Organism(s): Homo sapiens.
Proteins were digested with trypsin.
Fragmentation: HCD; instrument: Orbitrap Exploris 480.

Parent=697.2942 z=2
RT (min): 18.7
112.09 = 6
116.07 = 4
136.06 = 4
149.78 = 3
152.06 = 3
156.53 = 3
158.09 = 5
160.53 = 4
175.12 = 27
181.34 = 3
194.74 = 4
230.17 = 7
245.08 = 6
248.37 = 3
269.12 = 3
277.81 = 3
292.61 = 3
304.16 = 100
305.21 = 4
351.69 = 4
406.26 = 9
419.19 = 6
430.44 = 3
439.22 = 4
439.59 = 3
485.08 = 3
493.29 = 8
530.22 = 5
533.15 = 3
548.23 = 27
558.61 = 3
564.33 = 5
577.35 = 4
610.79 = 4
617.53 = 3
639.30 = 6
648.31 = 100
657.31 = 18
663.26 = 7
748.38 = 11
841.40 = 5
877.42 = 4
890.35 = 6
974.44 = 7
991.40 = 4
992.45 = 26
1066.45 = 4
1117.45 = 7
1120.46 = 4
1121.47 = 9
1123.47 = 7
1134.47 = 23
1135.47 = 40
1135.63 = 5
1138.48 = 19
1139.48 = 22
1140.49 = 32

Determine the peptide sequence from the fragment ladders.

A neutral mass of 1392.574 Da follows from the precursor at m/z 697.2942 with charge 2+.

The y series goes from the C-terminus, and its starting value is water plus a proton (19.018):
y1 175.12: +156.10 = R
y2 304.16: +129.04 = E
y3 419.19: +115.03 = D
y4 548.23: +129.04 = E
y5 663.26: +115.03 = D
Gap between the last y ion and the whole peptide (MH+): 730.32 = a gap of unknown composition

b ions read from the N-terminal end; the starting point is a proton (1.007):
b1 406.26: +405.25 = T with the terminal +304.21
b2 493.29: +87.03 = S
b3 564.33: +71.04 = A

Between the cleavages of b 564.33 and y 663.26, by the precursor mass: 167.00 = S(+79.97)

Peptide match [TMTpro]-TSAS[Phospho]DEDER; calc. mass 1392.573 Da.

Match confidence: 99%
Fragment matches: 648.31 is parent-H3PO4++; 304.16 is y2; 175.12 is y1; 548.23 is y4; 992.45 is b7-H3PO4; 748.38 is b5-H3PO4; 406.26 is b1; 493.29 is b2; 663.26 is y5; 112.09 is imm(R-NH3); 245.08 is internal-DE; 890.35 is y8-H3PO4; 419.19 is y3; 158.09 is y1-NH3; 564.33 is b3; 530.22 is y4-H2O; 877.42 is b6-H3PO4; 305.21 is whole tag